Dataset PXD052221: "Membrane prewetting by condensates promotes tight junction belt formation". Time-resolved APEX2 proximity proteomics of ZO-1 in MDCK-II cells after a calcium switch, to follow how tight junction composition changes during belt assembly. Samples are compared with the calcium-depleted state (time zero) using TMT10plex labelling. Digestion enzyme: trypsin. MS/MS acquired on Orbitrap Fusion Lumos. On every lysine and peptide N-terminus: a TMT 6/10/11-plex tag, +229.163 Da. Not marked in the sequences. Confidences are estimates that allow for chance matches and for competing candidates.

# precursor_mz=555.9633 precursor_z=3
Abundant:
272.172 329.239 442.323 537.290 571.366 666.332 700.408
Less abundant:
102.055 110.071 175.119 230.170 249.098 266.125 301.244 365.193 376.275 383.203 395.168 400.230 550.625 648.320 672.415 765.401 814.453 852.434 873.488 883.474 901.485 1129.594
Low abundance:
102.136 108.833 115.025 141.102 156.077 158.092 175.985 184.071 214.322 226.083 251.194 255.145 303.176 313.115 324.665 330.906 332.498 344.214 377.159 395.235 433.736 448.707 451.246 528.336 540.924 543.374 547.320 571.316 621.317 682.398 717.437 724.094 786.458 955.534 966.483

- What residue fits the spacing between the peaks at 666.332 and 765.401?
  The distance between the peaks is 99.069, which fits the residue mass of valine (V), 99.068.

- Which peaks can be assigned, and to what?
  102.055 is imm. E; 110.071 is imm. H; 158.092 is y1-17; 175.119 is y1; 230.170 is intact tag; 255.145 is y2-17; 266.125 is HQ internal; 272.172 is y2; 301.244 is a1; 324.665 is y5-18(2+); 329.239 is b1; 377.159 is EHQ-18 internal; 383.203 is y6(2+); 395.168 is EHQ internal; 400.230 is y3; 442.323 is b2; 537.290 is y4; 543.374 is a3; 571.366 is b3; 648.320 is y5-18; 666.332 is y5; 672.415 is a4; 682.398 is b4-18; 700.408 is b4; 765.401 is y6; 786.458 is a5; 814.453 is b5; 852.434 is y7; 873.488 is a6; 883.474 is b6-18; 901.485 is b6; 966.483 is y8; 1129.594 is b8

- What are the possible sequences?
  1) VLEENSVEHQPR (99%)

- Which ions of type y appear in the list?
  y1, y2, y3, y4, y5, y6, y7 and y8.

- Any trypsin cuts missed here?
  Zero.